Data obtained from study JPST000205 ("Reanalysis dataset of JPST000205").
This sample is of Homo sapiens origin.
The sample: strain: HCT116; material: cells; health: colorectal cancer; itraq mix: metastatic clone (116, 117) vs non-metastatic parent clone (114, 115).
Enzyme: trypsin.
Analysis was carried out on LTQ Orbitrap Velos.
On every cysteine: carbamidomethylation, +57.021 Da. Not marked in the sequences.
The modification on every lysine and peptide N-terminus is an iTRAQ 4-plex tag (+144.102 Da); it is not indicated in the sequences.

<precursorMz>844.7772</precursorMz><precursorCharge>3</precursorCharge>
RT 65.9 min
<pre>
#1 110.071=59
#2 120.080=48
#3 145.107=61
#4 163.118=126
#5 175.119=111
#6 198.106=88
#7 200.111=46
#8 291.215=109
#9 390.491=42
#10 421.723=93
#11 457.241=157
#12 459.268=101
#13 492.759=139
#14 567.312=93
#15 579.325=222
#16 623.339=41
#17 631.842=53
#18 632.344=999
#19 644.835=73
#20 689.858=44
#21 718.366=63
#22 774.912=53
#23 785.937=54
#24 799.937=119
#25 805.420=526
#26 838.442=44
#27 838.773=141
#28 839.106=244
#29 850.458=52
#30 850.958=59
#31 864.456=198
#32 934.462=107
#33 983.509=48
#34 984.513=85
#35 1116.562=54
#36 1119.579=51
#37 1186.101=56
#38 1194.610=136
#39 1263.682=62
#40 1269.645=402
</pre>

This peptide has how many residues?
21 residues.

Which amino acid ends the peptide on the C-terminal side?
R, that is, arginine.

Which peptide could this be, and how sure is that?
RHEGFAAALGDGKEPEGIFSR - high, 99%

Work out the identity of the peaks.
{"y1": 175.119, "y5": 579.325, "y7": 805.420, "y8": 934.462, "y10": 1263.682, "y10^2": 632.344, "y11^2": 689.858, "y12^2": 718.366, "y13^2": 774.912, "y18^2": 983.509, "y20^2": 1116.562, "b3": 567.312, "b6^2": 421.723, "b7^2": 457.241, "b8": 984.513, "b8^2": 492.759, "b11": 1269.645, "b13^2": 799.937, "b14^2": 864.456, "y10-18^2": 623.339, "prec-18^3": 838.773, "prec-17^3": 839.106, "int(GKE)": 459.268, "imm H": 110.071, "imm F": 120.080}